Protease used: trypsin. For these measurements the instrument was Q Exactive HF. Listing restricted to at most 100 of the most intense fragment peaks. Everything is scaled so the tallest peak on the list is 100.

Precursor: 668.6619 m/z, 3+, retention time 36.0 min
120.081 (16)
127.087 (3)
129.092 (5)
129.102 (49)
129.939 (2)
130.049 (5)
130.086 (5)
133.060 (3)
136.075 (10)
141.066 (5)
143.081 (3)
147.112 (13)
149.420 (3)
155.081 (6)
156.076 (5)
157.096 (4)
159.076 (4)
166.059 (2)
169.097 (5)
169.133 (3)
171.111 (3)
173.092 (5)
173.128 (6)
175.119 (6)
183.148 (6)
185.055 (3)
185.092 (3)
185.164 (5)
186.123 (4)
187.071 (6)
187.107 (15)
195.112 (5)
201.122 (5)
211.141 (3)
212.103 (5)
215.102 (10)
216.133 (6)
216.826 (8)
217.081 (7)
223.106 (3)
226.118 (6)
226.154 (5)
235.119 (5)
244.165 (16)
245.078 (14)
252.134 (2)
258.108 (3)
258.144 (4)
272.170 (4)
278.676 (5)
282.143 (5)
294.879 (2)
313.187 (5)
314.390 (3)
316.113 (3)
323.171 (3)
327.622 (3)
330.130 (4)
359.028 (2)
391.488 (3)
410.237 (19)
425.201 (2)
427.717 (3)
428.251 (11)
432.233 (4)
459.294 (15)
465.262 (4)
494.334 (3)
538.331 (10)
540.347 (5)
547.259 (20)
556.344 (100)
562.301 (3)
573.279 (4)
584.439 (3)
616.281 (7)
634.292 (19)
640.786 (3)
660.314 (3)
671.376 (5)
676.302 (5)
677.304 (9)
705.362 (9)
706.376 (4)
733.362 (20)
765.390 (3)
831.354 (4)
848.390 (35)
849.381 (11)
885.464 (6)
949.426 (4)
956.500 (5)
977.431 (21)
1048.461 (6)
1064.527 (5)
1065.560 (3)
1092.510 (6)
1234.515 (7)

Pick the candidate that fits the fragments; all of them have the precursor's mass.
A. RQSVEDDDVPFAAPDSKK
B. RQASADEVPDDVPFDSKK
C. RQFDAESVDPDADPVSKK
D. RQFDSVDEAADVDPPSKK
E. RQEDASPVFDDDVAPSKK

Choice D, RQFDSVDEAADVDPPSKK. b and y ion matches: 2 for A, 1 for B, 5 for C, 15 for D and 2 for E.

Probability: 99%
Assigned peaks: y1 (147.112), y4 (459.294), y5 (556.344), y5^2 (278.676), y6 (671.376), y8 (885.464), y9 (956.500), b3 (432.233), b4 (547.259), b5 (634.292), b6 (733.362), b7 (848.390), b8 (977.431), b9 (1048.461), b11 (1234.515), y1-18 (129.102), y1-17 (130.086), y5-18 (538.331), b5-18 (616.281), b7-17 (831.354), a6 (705.362), int. AA (143.081), int. PS-28 (157.096), int. AD-28 (159.076), int. SV-18 (169.097), int. PS (185.092), int. AD (187.071), int. SV (187.107), int. PP (195.112), int. VD (215.102), int. SK (216.133), int. DE-28 (217.081), int. DE (245.078), int. AAD (258.108), int. PPS (282.143), int. PSK (313.187), int. DEA (316.113), int. DVD (330.130), int. PPSK (410.237), Imm-F (120.081)